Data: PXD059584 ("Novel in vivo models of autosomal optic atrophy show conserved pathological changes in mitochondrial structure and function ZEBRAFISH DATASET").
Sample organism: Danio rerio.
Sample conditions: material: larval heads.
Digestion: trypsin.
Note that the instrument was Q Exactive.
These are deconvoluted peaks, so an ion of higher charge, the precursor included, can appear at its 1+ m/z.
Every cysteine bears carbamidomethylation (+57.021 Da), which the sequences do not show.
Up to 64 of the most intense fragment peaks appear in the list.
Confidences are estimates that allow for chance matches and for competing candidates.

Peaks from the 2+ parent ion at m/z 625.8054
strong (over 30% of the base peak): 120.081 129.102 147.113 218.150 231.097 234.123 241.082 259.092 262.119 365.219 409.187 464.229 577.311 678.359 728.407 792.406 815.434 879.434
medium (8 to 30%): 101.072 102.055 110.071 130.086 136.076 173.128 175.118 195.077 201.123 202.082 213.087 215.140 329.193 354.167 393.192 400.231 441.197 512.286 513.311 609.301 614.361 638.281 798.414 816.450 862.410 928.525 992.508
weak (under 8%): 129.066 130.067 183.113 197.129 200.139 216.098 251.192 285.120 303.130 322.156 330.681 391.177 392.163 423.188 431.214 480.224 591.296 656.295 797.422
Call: EELSNTLAAM[Oxidation]R (0.99)
Modified residues: oxidation on M10; Calculated mass: 1249.5973 Da; Mass error: -0.8 ppm; Intensity explained: 54%; Backbone bonds with an ion: 9 of 10; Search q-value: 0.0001; Precursor neutral mass: 1249.596 Da; Order not shown by the fragments: none
Marked peaks: y1 175.118 | y2 322.156 | y3 393.192 | y4 464.229 | y5 577.311 | y6 678.359 | y7 792.406 | y8 879.434 | y9 992.508 | b2 259.092 | y3-CH4SO 329.193 | y4-CH4SO 400.231 | y5-CH4SO 513.311 | y6-CH4SO 614.361 | y6-H2O^2+ 330.681 | y7-CH4SO 728.407 | y8-CH4SO 815.434 | y8-NH3 862.410 | y8-H2O^2+ 431.214 | y9-CH4SO 928.525 | b2-H2O 241.082 | b3-H2O 354.167 | b4-H2O 441.197 | b6-H2O 656.295 | a1 102.055 | a2 231.097 | internal SNT-H2O 285.120 | internal SNT 303.130